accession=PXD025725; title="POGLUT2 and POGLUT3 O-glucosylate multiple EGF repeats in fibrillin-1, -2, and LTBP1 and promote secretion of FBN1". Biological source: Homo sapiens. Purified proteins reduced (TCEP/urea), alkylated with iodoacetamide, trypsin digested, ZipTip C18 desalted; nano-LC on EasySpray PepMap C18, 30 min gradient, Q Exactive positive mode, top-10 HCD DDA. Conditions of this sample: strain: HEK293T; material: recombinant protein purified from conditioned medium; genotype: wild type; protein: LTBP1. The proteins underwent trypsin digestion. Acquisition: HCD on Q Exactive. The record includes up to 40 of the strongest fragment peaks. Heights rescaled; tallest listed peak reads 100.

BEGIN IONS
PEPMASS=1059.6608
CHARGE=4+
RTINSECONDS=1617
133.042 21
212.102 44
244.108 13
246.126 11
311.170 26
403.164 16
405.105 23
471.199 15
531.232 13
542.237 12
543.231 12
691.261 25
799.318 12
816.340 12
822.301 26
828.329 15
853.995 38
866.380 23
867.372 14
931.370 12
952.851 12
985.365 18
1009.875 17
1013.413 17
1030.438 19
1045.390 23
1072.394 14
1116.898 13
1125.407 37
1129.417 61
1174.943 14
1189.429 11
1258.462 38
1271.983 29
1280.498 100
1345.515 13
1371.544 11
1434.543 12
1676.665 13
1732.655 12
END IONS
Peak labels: 133.042 = immonium C(cam) | 212.102 = internal-PN | 244.108 = b2 | 311.170 = internal-PNV | 403.164 = internal-EC(+57.02)L | 405.105 = internal-DEC(+57.02) | 471.199 = internal-PNVC(+57.02) | 531.232 = y4 | 542.237 = internal-PNVC(+57.02)A | 543.231 = b5 | 691.261 = y5 | 799.318 = b7-NH3 | 816.340 = b7 | 822.301 = y6 | 853.995 = y22+++ | 931.370 = b8 | 952.851 = y16++ | 985.365 = y7 | 1009.875 = y17++ | 1013.413 = b9-NH3 | 1030.438 = b9 | 1045.390 = y18++ | 1072.394 = y8 | 1116.898 = y19-NH3++ | 1125.407 = y19++ | 1129.417 = y9 | 1174.943 = y20++ | 1258.462 = y10 | 1271.983 = y22-NH3++ | 1280.498 = y22++ | 1371.544 = y11 | 1434.543 = b12 | 1676.665 = b14 | 1732.655 = y14
Proposed peptides:
* GWNGQC(+57.02)LDVDEC(+57.02)LEPNVC(+57.02)ANGDC(+57.02)SNLEGSYMC(+57.02)SC(+57.02)HK [99%]
Calculated mass: 4234.6312 Da
Intensity explained: 90%
Bonds covered: 21 of 35
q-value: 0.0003
Species: Homo sapiens
Precursor neutral mass: 4234.614 Da
Order taken from the database: G1-W2, N3-Q5, C6-L7, D10-C12, L13-E14, P15-N16, G21-D22, C23-N25, S33-K36